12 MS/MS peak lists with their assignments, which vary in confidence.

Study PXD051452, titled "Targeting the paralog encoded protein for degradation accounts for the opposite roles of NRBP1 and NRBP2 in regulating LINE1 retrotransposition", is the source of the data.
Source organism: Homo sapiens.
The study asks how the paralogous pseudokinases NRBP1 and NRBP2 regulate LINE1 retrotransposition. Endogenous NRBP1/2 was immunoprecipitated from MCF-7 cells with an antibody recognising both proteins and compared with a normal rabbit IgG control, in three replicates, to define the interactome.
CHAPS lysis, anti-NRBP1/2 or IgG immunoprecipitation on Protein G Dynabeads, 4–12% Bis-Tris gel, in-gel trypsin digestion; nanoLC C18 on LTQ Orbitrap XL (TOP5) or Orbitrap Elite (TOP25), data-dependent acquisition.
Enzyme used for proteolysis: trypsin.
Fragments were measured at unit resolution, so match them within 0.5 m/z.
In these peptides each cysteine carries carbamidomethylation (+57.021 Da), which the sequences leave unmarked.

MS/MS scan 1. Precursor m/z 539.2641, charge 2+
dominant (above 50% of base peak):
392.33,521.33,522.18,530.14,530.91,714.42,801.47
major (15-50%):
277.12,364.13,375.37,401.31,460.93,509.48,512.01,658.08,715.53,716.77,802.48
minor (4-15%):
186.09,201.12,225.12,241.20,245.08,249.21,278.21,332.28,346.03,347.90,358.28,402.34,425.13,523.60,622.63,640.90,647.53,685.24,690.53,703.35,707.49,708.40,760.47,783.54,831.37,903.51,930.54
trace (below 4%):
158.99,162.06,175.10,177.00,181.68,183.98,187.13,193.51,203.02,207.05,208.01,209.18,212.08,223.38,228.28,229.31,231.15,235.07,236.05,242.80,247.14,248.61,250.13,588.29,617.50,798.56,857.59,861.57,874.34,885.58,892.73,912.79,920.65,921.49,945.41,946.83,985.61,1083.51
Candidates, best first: {"FESPE(me)VAER": "good, 90%"}
Calculated monoisotopic mass: 1076.5138 Da
Intensity explained: 49%
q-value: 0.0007
Protein match: Heterogeneous nuclear ribonucleoprotein M (HNRNPM, P52272)
Fragment annotation: 175.10 is y(1) | 249.21 is a(2) | 277.12 is b(2) | 364.13 is b(3) | 375.37 is y(3) | 392.33 is y(7)-H2O++ | 401.31 is y(7)++ | 530.14 is precursor-H2O++ | 703.35 is b(6) | 714.42 is y(6) | 715.53 is y(6) iso1 | 801.47 is y(7) | 802.48 is y(7) iso1 | 903.51 is b(8) | 930.54 is y(8)

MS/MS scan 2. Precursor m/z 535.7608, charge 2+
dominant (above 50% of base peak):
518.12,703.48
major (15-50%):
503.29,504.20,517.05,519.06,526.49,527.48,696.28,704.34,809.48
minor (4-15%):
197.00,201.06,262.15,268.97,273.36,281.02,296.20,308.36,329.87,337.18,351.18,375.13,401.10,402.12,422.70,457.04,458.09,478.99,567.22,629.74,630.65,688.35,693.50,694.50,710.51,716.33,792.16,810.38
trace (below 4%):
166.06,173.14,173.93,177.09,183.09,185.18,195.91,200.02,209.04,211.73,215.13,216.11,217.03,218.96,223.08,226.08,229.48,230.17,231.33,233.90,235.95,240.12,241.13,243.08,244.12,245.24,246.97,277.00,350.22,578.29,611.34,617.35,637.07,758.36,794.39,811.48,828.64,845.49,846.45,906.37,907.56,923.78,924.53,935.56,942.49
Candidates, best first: {"FNLETEW(kyn)K": "good, 90%"}
Calculated monoisotopic mass: 1069.5080 Da
Intensity explained: 21%
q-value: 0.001
Protein match: Dynamin-like GTPase OPA1, mitochondrial (OPA1, O60313)
Fragment annotation: 244.12 is b(2)-H2O | 262.15 is b(2) | 337.18 is y(2) | 375.13 is b(3) | 504.20 is b(4) | 526.49 is precursor-H2O++ | 567.22 is y(4) | 696.28 is y(5) | 716.33 is b(6)-H2O | 809.48 is y(6) | 810.38 is y(6) iso1

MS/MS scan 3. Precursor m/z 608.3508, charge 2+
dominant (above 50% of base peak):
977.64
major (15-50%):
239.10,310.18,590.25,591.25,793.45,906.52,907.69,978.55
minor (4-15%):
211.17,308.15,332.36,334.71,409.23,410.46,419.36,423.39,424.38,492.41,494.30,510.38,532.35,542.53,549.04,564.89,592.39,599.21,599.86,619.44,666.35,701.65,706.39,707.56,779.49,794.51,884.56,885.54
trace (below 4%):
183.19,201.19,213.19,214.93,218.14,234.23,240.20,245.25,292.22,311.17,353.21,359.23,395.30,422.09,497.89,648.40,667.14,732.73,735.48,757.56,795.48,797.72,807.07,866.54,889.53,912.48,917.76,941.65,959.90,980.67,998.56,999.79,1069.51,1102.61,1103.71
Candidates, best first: {"(+26)-IVALSSSLSNAK": "fair, 70%"}
Fragment annotation: 201.19 is y(2)-NH3 | 211.17 is a(2) | 218.14 is y(2) | 239.10 is b(2) | 292.22 is b(3)-H2O | 310.18 is b(3) or y(6)++ | 332.36 is y(3) | 395.30 is a(4) | 419.36 is y(4) | 423.39 is b(4) | 492.41 is b(5)-H2O | 510.38 is b(5) | 532.35 is y(5) | 599.21 is precursor-H2O++ | 619.44 is y(6) | 666.35 is b(7)-H2O | 706.39 is y(7) | 707.56 is y(7) iso1 | 779.49 is b(8)-H2O | 793.45 is y(8) | 794.51 is y(8) iso1 | 866.54 is b(9)-H2O | 884.56 is b(9) | 889.53 is y(9)-NH3 | 906.52 is y(9) | 907.69 is y(9) iso1 | 977.64 is y(10) | 978.55 is y(10) iso1 | 980.67 is b(10)-H2O | 998.56 is b(10)

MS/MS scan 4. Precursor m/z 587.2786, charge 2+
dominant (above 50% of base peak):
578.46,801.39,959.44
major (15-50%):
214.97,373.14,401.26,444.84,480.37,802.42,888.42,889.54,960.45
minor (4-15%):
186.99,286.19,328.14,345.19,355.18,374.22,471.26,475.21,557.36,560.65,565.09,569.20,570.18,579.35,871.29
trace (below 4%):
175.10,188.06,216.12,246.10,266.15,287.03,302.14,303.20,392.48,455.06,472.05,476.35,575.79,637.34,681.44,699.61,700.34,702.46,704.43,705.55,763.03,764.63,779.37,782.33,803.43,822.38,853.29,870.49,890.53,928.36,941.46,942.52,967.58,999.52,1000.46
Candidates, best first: {"AE(me)ASPNDTAGAR": "good, 90%"}
Calculated monoisotopic mass: 1172.5422 Da
Intensity explained: 83%
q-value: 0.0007
Protein match: Protein capicua homolog (CIC, Q96RK0)
Fragment annotation: 175.10 is y(1) | 186.99 is a(2) | 214.97 is b(2) | 286.19 is b(3) or y(3)-NH3 | 303.20 is y(3) | 345.19 is a(4) | 355.18 is b(4)-H2O | 373.14 is b(4) | 374.22 is y(4) | 401.26 is y(8)++ | 444.84 is y(9)++ | 471.26 is y(10)-H2O++ | 475.21 is y(5) | 480.37 is y(10)++ | 578.46 is precursor-H2O++ | 704.43 is y(7) | 705.55 is y(7) iso1 | 801.39 is y(8) | 802.42 is y(8) iso1 | 888.42 is y(9) | 889.54 is y(9) iso1 | 928.36 is b(10) | 959.44 is y(10) | 960.45 is y(10) iso1

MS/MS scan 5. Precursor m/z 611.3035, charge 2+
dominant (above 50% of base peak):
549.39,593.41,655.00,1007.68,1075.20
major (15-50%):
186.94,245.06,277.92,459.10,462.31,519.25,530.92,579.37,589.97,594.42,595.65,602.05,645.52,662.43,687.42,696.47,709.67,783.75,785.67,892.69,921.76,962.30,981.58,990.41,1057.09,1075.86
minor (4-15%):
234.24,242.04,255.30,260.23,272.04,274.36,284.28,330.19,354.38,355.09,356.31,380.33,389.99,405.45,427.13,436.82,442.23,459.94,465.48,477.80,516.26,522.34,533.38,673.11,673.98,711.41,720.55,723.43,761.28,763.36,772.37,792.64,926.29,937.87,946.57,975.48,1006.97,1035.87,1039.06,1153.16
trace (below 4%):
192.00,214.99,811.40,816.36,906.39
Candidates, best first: {"DVDETISW(ox)IK": "good, 90%"}
Calculated monoisotopic mass: 1220.5925 Da
Intensity explained: 27%
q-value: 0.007
Protein match: Spectrin alpha chain, non-erythrocytic 1 (SPTAN1, Q13813)
Fragment annotation: 214.99 is b(2) | 260.23 is y(2) | 330.19 is b(3) | 459.10 is b(4) | 459.94 is b(4) iso1 | 462.31 is y(3) | 549.39 is y(4) | 662.43 is y(5) | 763.36 is y(6) | 892.69 is y(7) | 962.30 is b(8) | 1007.68 is y(8)

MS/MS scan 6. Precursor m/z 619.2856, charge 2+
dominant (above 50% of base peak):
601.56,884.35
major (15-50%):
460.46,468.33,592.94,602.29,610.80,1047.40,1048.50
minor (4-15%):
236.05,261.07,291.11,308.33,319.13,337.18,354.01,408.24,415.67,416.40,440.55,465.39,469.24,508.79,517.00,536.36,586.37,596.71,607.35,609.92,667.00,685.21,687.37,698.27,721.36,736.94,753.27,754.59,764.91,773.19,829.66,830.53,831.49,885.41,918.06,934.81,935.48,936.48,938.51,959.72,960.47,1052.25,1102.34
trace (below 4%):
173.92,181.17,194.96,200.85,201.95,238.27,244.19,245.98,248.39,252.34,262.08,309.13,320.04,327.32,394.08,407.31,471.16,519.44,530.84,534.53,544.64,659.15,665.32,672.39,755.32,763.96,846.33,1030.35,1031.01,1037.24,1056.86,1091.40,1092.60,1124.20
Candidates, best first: {"W(kyn)YYNAAGFNK": "good, 90%"}
Calculated monoisotopic mass: 1236.5564 Da
Intensity explained: 34%
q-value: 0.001
Protein match: Cytochrome b-c1 complex subunit 7 (UQCRB, P14927)
Fragment annotation: 261.07 is y(2) | 354.01 is b(2) | 408.24 is y(3) | 465.39 is y(4) | 536.36 is y(5) | 607.35 is y(6) | 685.21 is b(5)-NH3 | 721.36 is y(7) | 755.32 is b(6)-H2O | 773.19 is b(6) | 830.53 is b(7) | 884.35 is y(8) | 885.41 is y(8) iso1 | 960.47 is b(8)-NH3 | 1047.40 is y(9) | 1048.50 is y(9) iso1 | 1091.40 is b(9)

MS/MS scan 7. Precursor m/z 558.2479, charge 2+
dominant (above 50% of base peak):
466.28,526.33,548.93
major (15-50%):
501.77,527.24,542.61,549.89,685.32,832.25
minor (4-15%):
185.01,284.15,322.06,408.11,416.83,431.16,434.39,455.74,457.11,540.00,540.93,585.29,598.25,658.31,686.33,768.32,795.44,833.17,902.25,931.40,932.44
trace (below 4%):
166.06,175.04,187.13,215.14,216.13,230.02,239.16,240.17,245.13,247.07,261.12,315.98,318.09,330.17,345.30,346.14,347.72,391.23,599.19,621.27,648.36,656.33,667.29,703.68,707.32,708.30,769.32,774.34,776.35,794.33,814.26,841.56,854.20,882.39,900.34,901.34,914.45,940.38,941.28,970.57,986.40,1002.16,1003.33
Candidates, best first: {"LAVM(ox)SM(diox)EMR": "tentative, 55%", "LAVM(ox)SMEM(diox)R": "speculative, 35%"}
Protein match: Transformation/transcription domain-associated protein (TRRAP, Q9Y4A5)
Fragment annotation for the first candidate: 175.04 is y(1) | 185.01 is b(2) | 284.15 is b(3) | 416.83 is y(6)++ | 431.16 is b(4) | 466.28 is y(7)++ | 501.77 is y(8)++ | 548.93 is precursor-H2O++ | 598.25 is y(4) | 599.19 is y(4) iso1 | 667.29 is y(5)-H2O | 685.32 is y(5) | 686.33 is y(5) iso1 | 814.26 is y(6)-H2O | 832.25 is y(6) | 833.17 is y(6) iso1 | 931.40 is y(7) | 932.44 is y(7) iso1 | 941.28 is b(8)

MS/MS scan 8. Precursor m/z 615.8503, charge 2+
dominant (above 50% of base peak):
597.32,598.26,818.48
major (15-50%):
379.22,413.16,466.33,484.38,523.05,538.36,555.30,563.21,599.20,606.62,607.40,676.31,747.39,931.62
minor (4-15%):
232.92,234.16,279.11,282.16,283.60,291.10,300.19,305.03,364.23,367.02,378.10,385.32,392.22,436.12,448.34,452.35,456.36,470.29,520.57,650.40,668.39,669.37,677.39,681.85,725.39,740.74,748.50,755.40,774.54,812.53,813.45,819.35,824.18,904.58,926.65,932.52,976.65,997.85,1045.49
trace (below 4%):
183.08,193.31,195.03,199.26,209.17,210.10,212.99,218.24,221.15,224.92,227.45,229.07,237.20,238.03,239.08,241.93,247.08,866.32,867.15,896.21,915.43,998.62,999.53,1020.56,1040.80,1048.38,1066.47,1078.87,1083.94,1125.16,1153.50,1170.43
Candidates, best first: {"VSILAAIDE(me)ASK": "good, 90%"}
Calculated monoisotopic mass: 1229.6867 Da
Intensity explained: 46%
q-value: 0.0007
Protein match: Apolipoprotein A-I (APOA1, P15497)
Fragment annotation: 282.16 is b(3)-H2O | 300.19 is b(3) | 305.03 is y(3) | 385.32 is a(4) | 413.16 is b(4) | 448.34 is y(4) | 456.36 is a(5) | 466.33 is b(5)-H2O or y(9)++ | 484.38 is b(5) | 523.05 is y(10)++ | 555.30 is b(6) | 563.21 is y(5) | 606.62 is precursor-H2O++ | 650.40 is b(7)-H2O | 668.39 is b(7) | 669.37 is b(7) iso1 | 676.31 is y(6) | 677.39 is y(6) iso1 | 747.39 is y(7) | 748.50 is y(7) iso1 | 755.40 is a(8) | 818.48 is y(8) | 819.35 is y(8) iso1 | 926.65 is b(9) | 931.62 is y(9) | 932.52 is y(9) iso1 | 1066.47 is b(11)-H2O

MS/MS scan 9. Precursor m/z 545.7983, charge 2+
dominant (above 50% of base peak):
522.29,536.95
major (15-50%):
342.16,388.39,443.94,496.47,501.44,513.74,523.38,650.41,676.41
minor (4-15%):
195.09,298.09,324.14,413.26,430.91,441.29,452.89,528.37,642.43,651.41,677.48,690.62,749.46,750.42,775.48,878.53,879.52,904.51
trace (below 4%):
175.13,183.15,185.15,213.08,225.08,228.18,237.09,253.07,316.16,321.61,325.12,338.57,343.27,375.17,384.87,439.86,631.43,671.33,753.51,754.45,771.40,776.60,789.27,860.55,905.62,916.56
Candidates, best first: {"(+26)-VSEVKPSYR": "tentative, 60%"}
Fragment annotation: 175.13 is y(1) | 185.15 is a(2) | 195.09 is b(2)-H2O | 213.08 is b(2) | 324.14 is b(3)-H2O | 342.16 is b(3) | 413.26 is a(4) | 439.86 is y(7)++ | 441.29 is b(4) | 522.29 is y(4) | 523.38 is y(4) iso1 | 536.95 is precursor-H2O++ | 650.41 is y(5) | 651.41 is y(5) iso1 | 749.46 is y(6) | 750.42 is y(6) iso1 | 753.51 is b(7) | 878.53 is y(7) | 879.52 is y(7) iso1 | 916.56 is b(8)

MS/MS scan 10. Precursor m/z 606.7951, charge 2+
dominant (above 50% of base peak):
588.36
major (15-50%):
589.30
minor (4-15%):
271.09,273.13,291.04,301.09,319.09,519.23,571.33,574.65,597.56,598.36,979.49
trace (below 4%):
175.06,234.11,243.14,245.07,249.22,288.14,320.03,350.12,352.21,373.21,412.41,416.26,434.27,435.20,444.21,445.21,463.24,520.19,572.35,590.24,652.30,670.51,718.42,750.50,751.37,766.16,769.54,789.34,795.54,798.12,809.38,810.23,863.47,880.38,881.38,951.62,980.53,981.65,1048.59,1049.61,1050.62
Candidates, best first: {"(+26)-HGELWCAVSK": "tentative, 40%"}
Fragment annotation: 350.12 is b(3) | 750.50 is y(6) | 751.37 is y(6) iso1 | 979.49 is b(8) | 980.53 is b(8) iso1 | 1049.61 is y(9)

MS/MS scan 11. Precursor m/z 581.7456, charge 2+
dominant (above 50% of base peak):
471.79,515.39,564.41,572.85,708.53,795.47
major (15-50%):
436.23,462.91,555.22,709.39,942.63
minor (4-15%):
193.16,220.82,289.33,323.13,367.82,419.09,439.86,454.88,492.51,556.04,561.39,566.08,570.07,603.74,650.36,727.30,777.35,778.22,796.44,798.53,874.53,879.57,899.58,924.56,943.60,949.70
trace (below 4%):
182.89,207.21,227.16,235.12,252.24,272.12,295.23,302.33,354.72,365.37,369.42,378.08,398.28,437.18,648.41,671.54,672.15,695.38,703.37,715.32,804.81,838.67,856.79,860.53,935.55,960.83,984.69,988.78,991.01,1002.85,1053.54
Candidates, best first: {"GYFSEE(me)M(ox)NR": "good, 85%"}
Calculated monoisotopic mass: 1161.4761 Da
Intensity explained: 55%
Protein match: Plectin (PLEC, Q15149)
Fragment annotation: 193.16 is a(2) | 289.33 is y(2) | 436.23 is y(3) | 462.91 is y(7)-H2O++ | 471.79 is y(7)++ | 561.39 is y(4)-H2O | 572.85 is precursor-H2O++ | 708.53 is y(5) | 727.30 is b(6) | 777.35 is y(6)-H2O | 795.47 is y(6) | 796.44 is y(6) iso1 | 874.53 is b(7) | 924.56 is y(7)-H2O | 942.63 is y(7) | 943.60 is y(7) iso1

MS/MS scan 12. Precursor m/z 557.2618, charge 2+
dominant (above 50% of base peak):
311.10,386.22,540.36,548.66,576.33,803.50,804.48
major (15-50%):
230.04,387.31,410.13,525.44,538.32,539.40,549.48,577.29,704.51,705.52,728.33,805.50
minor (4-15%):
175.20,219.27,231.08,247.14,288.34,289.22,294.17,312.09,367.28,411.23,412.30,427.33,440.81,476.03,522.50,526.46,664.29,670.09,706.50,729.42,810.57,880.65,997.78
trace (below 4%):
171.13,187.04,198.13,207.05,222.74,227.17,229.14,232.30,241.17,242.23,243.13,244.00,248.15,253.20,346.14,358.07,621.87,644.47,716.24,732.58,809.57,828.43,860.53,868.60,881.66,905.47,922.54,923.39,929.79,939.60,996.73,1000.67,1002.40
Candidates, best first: {"YM(ox)VQW(kyn)PGGR": "good, 90%"}
Calculated monoisotopic mass: 1112.5073 Da
Intensity explained: 61%
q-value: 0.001
Protein match: Constitutive coactivator of PPAR-gamma-like protein 2 (FAM120C, Q9NX05)
Fragment annotation: 175.20 is y(1) | 289.22 is y(3) | 311.10 is b(2) | 386.22 is y(4) | 387.31 is y(4) iso1 | 410.13 is b(3) | 411.23 is b(3) iso1 | 476.03 is y(8)++ | 538.32 is b(4) | 548.66 is precursor-H2O++ | 576.33 is y(5) | 577.29 is y(5) iso1 | 704.51 is y(6) | 705.52 is y(6) iso1 | 728.33 is b(5) | 729.42 is b(5) iso1 | 803.50 is y(7) | 804.48 is y(7) iso1